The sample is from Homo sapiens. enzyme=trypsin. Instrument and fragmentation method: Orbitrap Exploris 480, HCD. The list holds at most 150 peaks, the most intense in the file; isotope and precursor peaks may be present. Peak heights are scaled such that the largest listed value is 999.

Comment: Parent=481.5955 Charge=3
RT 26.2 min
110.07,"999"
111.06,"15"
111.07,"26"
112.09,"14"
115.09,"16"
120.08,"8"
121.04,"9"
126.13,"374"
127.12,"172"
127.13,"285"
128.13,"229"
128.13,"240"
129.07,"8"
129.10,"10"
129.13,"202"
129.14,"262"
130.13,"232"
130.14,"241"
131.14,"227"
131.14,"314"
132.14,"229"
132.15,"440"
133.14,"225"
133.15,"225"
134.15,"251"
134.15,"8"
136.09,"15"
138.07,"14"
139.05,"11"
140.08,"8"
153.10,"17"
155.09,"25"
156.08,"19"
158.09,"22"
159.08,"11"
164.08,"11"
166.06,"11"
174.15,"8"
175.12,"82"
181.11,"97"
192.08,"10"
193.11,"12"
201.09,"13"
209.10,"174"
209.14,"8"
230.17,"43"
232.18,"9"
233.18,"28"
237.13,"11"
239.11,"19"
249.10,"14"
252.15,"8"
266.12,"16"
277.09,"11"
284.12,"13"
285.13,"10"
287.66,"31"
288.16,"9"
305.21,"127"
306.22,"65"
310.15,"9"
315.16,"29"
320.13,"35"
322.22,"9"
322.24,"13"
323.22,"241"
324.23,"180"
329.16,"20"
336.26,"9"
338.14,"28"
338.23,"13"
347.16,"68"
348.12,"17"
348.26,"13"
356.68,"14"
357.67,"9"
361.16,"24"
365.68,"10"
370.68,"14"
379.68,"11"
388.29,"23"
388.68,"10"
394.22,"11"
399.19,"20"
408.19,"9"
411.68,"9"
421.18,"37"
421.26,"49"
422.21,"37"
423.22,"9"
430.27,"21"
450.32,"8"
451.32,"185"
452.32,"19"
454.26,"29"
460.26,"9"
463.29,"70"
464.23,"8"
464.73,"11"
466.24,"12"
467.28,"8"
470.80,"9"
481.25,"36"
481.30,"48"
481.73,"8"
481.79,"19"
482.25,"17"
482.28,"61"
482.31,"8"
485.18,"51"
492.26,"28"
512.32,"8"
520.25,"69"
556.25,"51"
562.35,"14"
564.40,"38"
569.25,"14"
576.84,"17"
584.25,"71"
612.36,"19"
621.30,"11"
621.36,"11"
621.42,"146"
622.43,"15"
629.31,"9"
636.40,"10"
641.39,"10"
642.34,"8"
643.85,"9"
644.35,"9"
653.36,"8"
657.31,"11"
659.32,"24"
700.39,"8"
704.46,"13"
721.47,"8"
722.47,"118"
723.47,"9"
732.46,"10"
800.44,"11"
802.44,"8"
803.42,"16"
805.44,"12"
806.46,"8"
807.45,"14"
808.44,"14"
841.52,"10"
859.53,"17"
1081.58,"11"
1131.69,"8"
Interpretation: HAEM(+15.99)VHTGLK(+304.21), probability 99%
Modifications: oxidation on M4 and a TMTpro tag on K10; Chemical formula: C56[13C]7H104N16[15N]2O18S; Theoretical neutral mass: 1441.7672 Da; Intensity explained: 77%; Protein: Adenylyl cyclase-associated protein 1 (CAP1, Q01518); Organism: Homo sapiens
Interpreted peaks: 110.07: immonium H, 132.15: reporter ion, 126.13: reporter ion, 131.14: reporter ion, 127.13: reporter ion, 129.14: reporter ion, 134.15: reporter ion, 130.14: reporter ion, 128.13: reporter ion, 130.13: reporter ion, 128.13: reporter ion, 132.14: reporter ion, 131.14: reporter ion, 133.15: reporter ion, 133.14: reporter ion, 129.13: reporter ion, 451.32: y1+, 209.10: b2+, 127.12: reporter ion, 621.42: y3+, 305.21: intact tag, 722.47: y4+, 181.11: a2+, 584.25: b5+, 520.25: b5-CH4SO+, 485.18: b4+, 556.25: a5+, 421.26: y5-H2O++, 564.40: y2+, 421.18: b4-CH4SO+, 320.13: b3-H2O+, 338.14: b3+, 111.07: immonium H isotope, 361.16: b6++, 430.27: y5++, 452.32: y1+ isotope, 239.11: internal HT, 348.12: internal AEM(+15.99), 859.53: y5+, 622.43: y3+ isotope, 704.46: y4-H2O+, 201.09: internal AE, 621.36: y9-CH4SO++, 159.08: internal TG, 277.09: internal EM(+15.99), 237.13: internal VH, 657.31: b6-CH4SO+, 841.52: y5-H2O+, 460.26: p-CH4SO+++, 411.68: b7++, 310.15: a3+, 723.47: y4+ isotope, 470.80: y6-H2O++, 644.35: y9-H2O++, 134.15: reporter ion, 209.14: internal VH-CO, 653.36: y9++